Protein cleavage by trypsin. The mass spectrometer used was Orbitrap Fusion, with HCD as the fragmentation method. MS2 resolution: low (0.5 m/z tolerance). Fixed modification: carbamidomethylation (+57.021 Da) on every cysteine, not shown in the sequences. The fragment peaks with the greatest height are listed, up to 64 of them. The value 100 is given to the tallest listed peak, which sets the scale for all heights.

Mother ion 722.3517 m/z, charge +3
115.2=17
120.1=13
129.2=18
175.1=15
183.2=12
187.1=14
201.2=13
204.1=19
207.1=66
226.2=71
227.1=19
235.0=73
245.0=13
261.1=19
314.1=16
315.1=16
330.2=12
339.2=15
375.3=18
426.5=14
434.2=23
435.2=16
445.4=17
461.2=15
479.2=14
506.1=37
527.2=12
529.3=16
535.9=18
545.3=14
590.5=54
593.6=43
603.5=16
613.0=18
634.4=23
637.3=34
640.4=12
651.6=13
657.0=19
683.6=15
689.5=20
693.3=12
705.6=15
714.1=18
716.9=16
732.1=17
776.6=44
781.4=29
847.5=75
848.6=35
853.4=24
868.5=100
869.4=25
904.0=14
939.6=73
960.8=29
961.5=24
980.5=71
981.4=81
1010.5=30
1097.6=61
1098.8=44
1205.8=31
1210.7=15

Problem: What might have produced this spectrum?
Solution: IPGCTYCQPQIASVGVTEGK (confidence 0.99)

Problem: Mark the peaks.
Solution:
m/z 981.4: b18++
m/z 847.5: y9
m/z 980.5: b8
m/z 590.5: y6
m/z 776.6: y8
m/z 593.6: y12++
m/z 848.6: y9 M+1
m/z 1205.8: b10
m/z 960.8: y10
m/z 434.2: y4
m/z 689.5: y7
m/z 204.1: y2
m/z 129.2: y1-H2O
m/z 603.5: b10++
m/z 529.3: b5
m/z 183.2: a2

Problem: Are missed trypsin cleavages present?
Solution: No missed sites.

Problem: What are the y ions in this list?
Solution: y2, y4, y6, y7, y8, y9, y10 and y12.

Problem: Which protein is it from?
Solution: Dihydrolipoyl dehydrogenase (pdhD, Q8KTE6), residues 360 to 379 (other genes whose proteins hold it: 2).

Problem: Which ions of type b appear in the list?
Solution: b5, b8, b10 and b18.